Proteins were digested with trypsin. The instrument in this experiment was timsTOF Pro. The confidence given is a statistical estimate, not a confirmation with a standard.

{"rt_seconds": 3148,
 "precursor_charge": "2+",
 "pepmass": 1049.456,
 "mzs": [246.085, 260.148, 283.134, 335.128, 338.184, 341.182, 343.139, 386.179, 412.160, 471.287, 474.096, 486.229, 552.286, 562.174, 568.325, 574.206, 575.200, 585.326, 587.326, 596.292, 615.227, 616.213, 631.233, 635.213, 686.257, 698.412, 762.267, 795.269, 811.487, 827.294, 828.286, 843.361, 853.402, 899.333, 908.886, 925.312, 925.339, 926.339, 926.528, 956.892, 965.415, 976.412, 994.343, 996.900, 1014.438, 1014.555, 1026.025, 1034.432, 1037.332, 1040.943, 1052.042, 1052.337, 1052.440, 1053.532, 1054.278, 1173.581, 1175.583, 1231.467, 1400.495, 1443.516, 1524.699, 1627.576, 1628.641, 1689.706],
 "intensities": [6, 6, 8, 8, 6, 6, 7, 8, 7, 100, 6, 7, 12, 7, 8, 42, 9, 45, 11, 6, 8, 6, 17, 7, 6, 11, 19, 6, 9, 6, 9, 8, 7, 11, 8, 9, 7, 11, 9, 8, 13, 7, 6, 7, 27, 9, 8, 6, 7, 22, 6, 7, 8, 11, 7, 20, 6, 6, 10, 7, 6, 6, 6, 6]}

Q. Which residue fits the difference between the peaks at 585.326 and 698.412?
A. Subtraction gives 113.086, which matches the residue mass of leucine or isoleucine (L/I) (113.084).

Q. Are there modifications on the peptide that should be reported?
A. Yes. Modification entry: carbamidomethylation on C5 and carbamidomethylation on C9.

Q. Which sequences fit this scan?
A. APNMC(cam)GMYC(cam)SDLLNPNLK
Probability: 0.98

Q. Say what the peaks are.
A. {"y4": 471.287, "y5": 585.326, "y6": 698.412, "y7": 811.487, "y8": 926.528, "y10": 1173.581, "y13": 1524.699, "y16^2": 965.415, "b3": 283.134, "b5": 574.206, "b6": 631.233, "b7": 762.267, "b8": 925.339, "b12": 1400.495, "y16-NH3^2": 956.892, "precursor-NH3^2": 1040.943, "internal-PNM": 343.139}

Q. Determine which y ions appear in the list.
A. y4, y5, y6, y7, y8, y10, y13 and y16.